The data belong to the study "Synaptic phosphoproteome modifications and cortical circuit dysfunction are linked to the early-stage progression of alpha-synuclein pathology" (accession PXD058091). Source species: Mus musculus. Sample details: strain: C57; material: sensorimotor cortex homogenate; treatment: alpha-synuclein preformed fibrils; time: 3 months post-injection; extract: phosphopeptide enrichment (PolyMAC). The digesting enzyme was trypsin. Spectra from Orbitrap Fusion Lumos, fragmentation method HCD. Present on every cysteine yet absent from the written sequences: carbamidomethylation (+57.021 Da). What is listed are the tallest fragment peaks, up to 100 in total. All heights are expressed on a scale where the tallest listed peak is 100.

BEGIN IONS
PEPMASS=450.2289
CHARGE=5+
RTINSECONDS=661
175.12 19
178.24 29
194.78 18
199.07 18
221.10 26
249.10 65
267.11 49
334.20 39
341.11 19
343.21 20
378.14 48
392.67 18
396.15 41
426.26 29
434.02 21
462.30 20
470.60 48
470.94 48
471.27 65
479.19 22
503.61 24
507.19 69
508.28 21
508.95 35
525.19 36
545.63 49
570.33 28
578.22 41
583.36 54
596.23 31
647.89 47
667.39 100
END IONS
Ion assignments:
175.12: y1 +R
343.21: y3 +AP
471.27: y4 +Q
570.33: y5 +V
667.39: y6 +P
334.20: y6++
462.30: y8++ +KK
583.36: y11++ +GGK
647.89: y12++ +E
508.28: y14+++ +NN
267.11: b2 +EH
396.15: b3 +E
525.19: b4 +E
596.23: b5 +A
249.10: b2-H2O
378.14: b3-H2O
507.19: b4-H2O
578.22: b5-H2O
Putative peptide: EHEEAENNEGGKKKPVQAPR
Reliability: firm
Modifications: none
Formula: C93H151N31O34
Calculated mass: 2246.1040 Da
Matched intensity: 66%
Backbone bonds with an ion: 13 of 19
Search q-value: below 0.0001
Source protein: Solute carrier family 12 member 5 (Slc12a5, Q91V14)
Location: 100-119
Organism: Mus musculus
Precursor neutral mass: 2246.108 Da
Order taken from the database: E1-H2, G10-K12, A18-P19